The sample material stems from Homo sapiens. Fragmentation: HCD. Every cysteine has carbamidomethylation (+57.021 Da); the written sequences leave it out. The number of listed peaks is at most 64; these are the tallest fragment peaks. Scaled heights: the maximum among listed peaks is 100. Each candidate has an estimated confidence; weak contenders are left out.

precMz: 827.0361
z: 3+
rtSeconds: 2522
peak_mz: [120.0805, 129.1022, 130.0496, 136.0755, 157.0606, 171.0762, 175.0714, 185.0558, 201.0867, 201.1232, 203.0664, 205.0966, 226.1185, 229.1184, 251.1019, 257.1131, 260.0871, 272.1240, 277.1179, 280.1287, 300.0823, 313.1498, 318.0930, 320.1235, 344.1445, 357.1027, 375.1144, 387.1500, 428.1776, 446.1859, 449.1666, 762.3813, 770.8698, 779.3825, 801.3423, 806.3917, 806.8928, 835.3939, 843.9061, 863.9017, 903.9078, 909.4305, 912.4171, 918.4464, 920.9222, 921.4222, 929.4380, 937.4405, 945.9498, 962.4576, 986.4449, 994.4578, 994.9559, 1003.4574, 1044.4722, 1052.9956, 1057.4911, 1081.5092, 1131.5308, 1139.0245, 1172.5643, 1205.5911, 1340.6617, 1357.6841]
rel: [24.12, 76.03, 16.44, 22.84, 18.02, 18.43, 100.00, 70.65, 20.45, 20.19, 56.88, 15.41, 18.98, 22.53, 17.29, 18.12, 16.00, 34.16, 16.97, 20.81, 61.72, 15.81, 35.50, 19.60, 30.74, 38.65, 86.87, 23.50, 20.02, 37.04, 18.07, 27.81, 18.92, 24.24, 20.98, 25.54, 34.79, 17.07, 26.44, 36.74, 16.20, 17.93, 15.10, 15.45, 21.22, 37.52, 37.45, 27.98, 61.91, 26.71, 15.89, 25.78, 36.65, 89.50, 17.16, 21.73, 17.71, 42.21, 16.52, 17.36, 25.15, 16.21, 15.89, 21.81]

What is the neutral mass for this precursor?
Neutral mass: 2478.086 Da; formula: (m/z − 1.00728) × 3.

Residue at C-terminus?
The residue is phenylalanine (F).

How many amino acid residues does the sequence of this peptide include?
A total of 22 residues.

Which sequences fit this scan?
DSDGVDGFEAEGKKDKKDYDNF
Probability: 99%
Other contenders: n/a

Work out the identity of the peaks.
120.08  immonium F
136.08  immonium Y
175.07  a2
185.06  b2-18
201.09  int(EA)
203.07  b2
205.10  int(GF)
260.09  int(SDG)
272.12  int(DGV)
277.12  int(FE)
280.13  y2
300.08  b3-18
318.09  b3
320.12  int(DGF)
357.10  b4-18
375.11  b4
387.15  int(DGVD)
449.17  int(DGFE)
770.87  y13-17^2+
779.38  y13^2+
801.34  y6
835.39  y14-17^2+
843.91  y14^2+
912.42  y7-17
929.44  y7
937.44  y16-17^2+
945.95  y16^2+
994.46  y17-18^2+
994.96  y17-17^2+
1003.46  y17^2+
1044.47  y8
1053.00  y18^2+
1081.51  y19^2+
1139.02  y20^2+
1172.56  y9
1340.66  y11-17
1357.68  y11

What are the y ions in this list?
y2, y6, y7, y8, y9, y11, y13, y14, y16, y17, y18, y19 and y20.

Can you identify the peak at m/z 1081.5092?
m/z 1081.5092: y19^2+, the last 19 residues (GVDGFEAEGKKDKKDYDNF), charge 2+.